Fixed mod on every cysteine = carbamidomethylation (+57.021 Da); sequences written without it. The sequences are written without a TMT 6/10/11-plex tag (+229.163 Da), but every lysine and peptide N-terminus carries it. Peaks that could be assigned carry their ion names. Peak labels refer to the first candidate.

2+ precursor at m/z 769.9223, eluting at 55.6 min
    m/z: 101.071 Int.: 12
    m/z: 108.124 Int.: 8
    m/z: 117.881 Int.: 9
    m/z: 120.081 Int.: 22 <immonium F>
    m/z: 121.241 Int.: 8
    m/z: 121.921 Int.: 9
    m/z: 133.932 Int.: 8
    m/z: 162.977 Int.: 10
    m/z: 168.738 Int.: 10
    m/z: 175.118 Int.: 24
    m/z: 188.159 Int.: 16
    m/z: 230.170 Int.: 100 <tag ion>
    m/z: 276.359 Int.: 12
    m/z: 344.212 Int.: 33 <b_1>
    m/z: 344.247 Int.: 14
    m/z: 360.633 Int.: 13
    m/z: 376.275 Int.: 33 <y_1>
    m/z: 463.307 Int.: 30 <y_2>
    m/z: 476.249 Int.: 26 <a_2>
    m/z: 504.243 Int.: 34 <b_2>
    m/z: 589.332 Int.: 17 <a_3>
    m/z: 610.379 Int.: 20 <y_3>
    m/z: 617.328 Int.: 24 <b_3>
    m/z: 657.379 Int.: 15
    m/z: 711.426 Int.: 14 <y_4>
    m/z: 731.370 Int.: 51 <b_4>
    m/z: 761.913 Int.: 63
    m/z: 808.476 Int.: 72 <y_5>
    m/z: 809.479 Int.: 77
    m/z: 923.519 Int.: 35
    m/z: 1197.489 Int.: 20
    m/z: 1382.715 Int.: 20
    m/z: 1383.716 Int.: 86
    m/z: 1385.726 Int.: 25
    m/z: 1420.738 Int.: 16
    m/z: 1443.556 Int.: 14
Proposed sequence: NCLNPTFSK
Est. probability: 99%
Mods: only the fixed ones | Theoretical neutral mass: 1537.8328 Da | Explained intensity: 48% | Bonds covered: 8 of 8 | Protein match: C2 domain-containing protein (CPNE3, A0ABI7XRD3) | Location: 53-61 | Organism: Felis catus

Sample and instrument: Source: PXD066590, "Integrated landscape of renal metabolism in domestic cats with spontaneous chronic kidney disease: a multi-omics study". This one is from Felis catus. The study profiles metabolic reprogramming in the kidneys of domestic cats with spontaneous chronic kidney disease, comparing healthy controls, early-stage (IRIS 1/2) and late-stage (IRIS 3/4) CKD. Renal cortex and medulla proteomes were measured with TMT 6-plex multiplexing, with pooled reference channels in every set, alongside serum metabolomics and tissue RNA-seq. Experimental condition: material: kidney medulla. Proteins were subjected to digestion with trypsin. The instrument used was Orbitrap Fusion Lumos.